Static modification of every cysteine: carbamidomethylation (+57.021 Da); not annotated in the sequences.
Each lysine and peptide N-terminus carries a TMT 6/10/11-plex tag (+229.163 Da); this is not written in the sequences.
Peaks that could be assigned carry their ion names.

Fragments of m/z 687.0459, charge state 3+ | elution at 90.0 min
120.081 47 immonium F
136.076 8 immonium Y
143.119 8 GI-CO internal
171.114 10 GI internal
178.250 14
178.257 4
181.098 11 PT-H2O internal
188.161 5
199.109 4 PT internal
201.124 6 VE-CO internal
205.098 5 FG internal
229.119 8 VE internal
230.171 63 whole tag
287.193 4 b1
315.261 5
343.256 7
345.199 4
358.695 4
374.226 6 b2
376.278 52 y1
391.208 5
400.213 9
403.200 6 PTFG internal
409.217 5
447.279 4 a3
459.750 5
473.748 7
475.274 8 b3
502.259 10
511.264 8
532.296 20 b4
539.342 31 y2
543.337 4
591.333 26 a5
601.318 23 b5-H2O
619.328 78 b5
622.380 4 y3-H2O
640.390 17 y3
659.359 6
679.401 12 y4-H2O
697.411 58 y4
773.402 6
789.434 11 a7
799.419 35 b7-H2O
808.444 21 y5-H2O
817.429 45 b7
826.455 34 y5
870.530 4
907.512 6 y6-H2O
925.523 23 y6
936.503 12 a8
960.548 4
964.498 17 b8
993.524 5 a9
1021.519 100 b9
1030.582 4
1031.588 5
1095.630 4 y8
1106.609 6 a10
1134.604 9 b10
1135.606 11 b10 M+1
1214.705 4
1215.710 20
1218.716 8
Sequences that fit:
  GSTGSPTFGIVEGTYK	99%
Modifications: only the fixed ones; Intensity explained: 85%; Backbone bonds with an ion: 14 of 15; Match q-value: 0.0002; Protein: Cell shape-determining protein MreC (Dhaf_4350, B8FVF3); Organism: Desulfitobacterium hafniense; Neutral mass: 2058.116 Da

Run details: The sample was taken from Desulfitobacterium hafniense DCB-2. Sample conditions: strain: DCB-2; material: cells; extract: OFF-Gel peptide fraction; fraction: 07. Peptides were generated by digestion with trypsin. The instrument in this experiment was Orbitrap Fusion Lumos; ions were fragmented by HCD.